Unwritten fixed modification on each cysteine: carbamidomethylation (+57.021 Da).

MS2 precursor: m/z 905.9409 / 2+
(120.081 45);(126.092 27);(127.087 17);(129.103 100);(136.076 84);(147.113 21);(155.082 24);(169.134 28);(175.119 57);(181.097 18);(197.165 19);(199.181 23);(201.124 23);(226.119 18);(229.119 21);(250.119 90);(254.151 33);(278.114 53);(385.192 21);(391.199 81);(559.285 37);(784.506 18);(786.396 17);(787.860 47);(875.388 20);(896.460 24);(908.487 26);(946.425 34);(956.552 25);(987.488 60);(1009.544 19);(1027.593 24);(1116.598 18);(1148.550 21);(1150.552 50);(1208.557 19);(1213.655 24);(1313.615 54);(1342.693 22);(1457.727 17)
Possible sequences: {"GPVMIYYGQELGEQAR": 0.90}
PTMs: none | Precursor error: -2.6 ppm | Intensity explained: 29% | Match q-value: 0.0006 | Observed mass: 1809.867 Da
Peak assignments: a2+ at 127.087, imm(Y) at 136.076, b2+ at 155.082, y1+ at 175.119, b3+ at 254.151, b4+ at 385.192, y9+ at 987.488, y10+ at 1150.552, y11+ at 1313.615

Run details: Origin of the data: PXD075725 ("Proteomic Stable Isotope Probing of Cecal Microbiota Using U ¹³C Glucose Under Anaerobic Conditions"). Experimental condition: organism: mouse cecal microbiota; treatment: 100% U-13C glucose labelling; medium: deoxygenated M9 medium with 0.3 g/L sodium thioglycolate; setting: anaerobic incubation. The digest was prepared with trypsin. MS instrument: Orbitrap Fusion Lumos | fragmentation: HCD.